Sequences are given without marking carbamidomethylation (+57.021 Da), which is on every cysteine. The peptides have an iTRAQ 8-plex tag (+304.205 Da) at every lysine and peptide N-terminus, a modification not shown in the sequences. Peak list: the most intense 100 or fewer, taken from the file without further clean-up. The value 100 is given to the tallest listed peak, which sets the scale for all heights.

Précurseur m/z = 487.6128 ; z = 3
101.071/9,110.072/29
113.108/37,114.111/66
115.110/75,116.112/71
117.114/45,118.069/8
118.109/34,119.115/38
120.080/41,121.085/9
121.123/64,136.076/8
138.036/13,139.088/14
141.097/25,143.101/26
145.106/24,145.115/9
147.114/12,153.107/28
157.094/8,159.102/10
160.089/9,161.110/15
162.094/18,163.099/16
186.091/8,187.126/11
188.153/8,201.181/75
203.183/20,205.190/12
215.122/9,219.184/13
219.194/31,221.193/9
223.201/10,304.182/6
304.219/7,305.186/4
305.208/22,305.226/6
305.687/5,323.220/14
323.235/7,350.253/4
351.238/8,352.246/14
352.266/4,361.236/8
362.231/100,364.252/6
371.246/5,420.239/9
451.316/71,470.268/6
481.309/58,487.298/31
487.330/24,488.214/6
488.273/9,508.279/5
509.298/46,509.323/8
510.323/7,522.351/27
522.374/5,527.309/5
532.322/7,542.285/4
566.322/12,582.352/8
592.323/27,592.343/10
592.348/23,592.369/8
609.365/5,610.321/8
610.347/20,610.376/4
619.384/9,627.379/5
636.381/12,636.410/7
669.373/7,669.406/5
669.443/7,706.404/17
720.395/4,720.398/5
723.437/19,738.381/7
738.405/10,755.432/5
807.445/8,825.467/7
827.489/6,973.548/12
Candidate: GFTQSNAK (0.99)
PTMs: only the fixed ones; Formula: C50[13C]14H105N17[15N]2O19; Calculated mass: 1459.8245 Da; Bonds covered: 7 of 7; Stretches of unproven order: none
Marked peaks:
ion	m/z
b1	362.23
reporter	115.11
reporter	116.11
y1	451.32
reporter	114.11
reporter	121.12
a2	481.31
b2	509.30
reporter	117.11
reporter	119.12
reporter	113.11
reporter	118.11
y2	522.35
tag ion	305.21
b3	610.35
y4	723.44
y4-NH3	706.40
b4	738.41
b3-H2O	592.34
Imm-Q	101.07
y3-NH3	619.38
a3	582.35
b5-H2O	807.45
y3	636.41
b4-H2O	720.40

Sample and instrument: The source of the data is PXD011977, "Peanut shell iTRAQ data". The sample originates from Arachis hypogaea. Experimental condition: run type: fraction series; material: shell; extract: high-pH reversed-phase peptide fraction; itraq channels: mixed treatment conditions. The proteins underwent trypsin digestion. Instrument | TripleTOF 5600.